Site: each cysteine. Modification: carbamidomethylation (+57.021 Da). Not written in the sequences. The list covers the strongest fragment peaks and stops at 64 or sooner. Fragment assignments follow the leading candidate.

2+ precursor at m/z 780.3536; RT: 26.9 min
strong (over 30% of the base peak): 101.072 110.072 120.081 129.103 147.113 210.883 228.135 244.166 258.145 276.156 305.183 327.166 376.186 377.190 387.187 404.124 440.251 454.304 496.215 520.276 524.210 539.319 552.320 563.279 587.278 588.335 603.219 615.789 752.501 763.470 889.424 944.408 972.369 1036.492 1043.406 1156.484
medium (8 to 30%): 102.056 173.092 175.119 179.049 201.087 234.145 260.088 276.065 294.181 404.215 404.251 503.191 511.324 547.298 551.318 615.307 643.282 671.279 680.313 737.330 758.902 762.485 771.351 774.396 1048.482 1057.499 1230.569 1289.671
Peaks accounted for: y1 +K (147.113); y2 +E (276.156); y3 +Q (404.215); y5 +AL (588.335); y7 +AD (774.396); y8 +D (889.424); y9 +F (1036.492); y10^2 +H (587.278); y11 +G (1230.569); y11^2 (615.789); y12^2 +E (680.313); b2 +AE (201.087); b5 +EGH (524.210); b6 +F (671.279); b9 +DAD (972.369); b10 +A (1043.406); b11 +L (1156.484); y1-18 (129.103); y2-18 (258.145); y3-17 (387.187); a2 (173.092); a5 (496.215); a6 (643.282); parent-18^2 (771.351); immonium Q (101.072); immonium E (102.056); immonium H (110.072); immonium F (120.081)
Interpretation: AEEGHFDADALQEK (0.99)
Elemental formula: C66H98N18O26 | Monoisotopic mass: 1558.6900 Da | Cleavages seen: 11 of 13 | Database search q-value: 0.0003 | Termini: one end was not made by the enzyme

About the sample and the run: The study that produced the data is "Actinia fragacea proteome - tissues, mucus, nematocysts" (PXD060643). The sample comes from Actinia fragacea. Recorded for this sample: extract: SDT buffer protein extract, trypsin digest. Cleavage enzyme: trypsin. The fragmentation method was HCD, and the measurements were made on Q Exactive HF.